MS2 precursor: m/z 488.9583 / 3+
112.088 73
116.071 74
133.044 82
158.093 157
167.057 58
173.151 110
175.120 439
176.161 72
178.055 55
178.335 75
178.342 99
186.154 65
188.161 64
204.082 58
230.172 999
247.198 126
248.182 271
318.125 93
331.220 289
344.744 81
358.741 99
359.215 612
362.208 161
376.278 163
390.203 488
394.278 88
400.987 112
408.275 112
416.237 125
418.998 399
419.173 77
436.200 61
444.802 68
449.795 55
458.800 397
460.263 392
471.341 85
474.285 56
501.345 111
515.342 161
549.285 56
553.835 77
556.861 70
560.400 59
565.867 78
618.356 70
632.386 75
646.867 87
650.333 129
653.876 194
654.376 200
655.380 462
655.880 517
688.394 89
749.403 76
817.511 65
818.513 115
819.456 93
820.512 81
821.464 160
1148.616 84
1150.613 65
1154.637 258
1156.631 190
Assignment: (tmt)-EK(tmt)VTITC(cam)R
Match probability: 0.50
Other contenders: (tmt)-EK(tmt)VTLTC(cam)R (0.50)
I/L variants: identical fragment masses.
Observed mass: 1463.853 Da
Interpreted peaks for the leading candidate:
- 112.088: imm R-17
- 133.044: imm C(cam)
- 158.093: y1-17
- 175.120: y1
- 230.172: tag ion
- 318.125: y2-17
- 331.220: a1
- 358.741: b2^2
- 359.215: b1
- 408.275: b3^2
- 419.173: y3-17
- 436.200: y3
- 449.795: b4-18^2
- 458.800: b4^2
- 515.342: b5^2
- 549.285: y4
- 553.835: y7^2
- 556.861: b6-18^2
- 565.867: b6^2
- 650.333: y5
- 749.403: y6

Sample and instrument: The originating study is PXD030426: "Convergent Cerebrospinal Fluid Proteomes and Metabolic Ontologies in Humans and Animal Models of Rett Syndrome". Organisms in this study: Homo sapiens and Rattus norvegicus. Tissue lysed in 8 M urea Tris buffer with protease and phosphatase inhibitors, trypsin digested overnight, TMT labelled and pooled; analysed on Orbitrap Fusion Lumos. Digested with trypsin. Instrument: Orbitrap Fusion Lumos; fragmentation: HCD.